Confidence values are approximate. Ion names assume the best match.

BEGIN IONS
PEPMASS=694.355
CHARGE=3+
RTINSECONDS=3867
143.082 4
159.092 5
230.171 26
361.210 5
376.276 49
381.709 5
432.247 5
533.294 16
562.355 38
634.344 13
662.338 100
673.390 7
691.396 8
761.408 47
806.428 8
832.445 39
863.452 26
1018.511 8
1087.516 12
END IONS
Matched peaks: {"376.28": "y1 +K(+229.16)", "562.36": "y2 +W", "691.40": "y3 +E", "806.43": "y4 +D", "863.45": "y5 +G", "361.21": "b1 +(+229.16)-M", "432.25": "b2 +A", "533.29": "b3 +T", "662.34": "b4 +E", "761.41": "b5 +V", "832.45": "b6 +A", "1018.51": "b8 +AD", "673.39": "y3-H2O", "634.34": "a4", "143.08": "AA internal", "159.09": "imm. W", "230.17": "tag ion"}
Best match: (+229.16)-MATEVAADSLGDEWK(+229.16)
Probability correct: 99%
Mods: a TMT 6/10/11-plex tag on the N-terminus and a TMT 6/10/11-plex tag on K15
Theoretical neutral mass: 2080.0553 Da
Bond coverage: 12 of 14
Neutral mass: 2080.043 Da
Residues the ladder does not order: A7-D8, S9-L10

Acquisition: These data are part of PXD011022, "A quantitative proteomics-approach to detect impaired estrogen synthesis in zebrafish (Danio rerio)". Sample organism: Danio rerio. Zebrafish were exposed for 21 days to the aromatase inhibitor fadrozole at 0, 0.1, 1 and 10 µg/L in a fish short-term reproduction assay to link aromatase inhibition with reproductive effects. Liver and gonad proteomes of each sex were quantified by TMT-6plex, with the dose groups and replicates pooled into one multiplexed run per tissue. Recorded for this sample: material: testis; time: 21 days exposure. Digestion enzyme: trypsin. Data were collected on Q Exactive.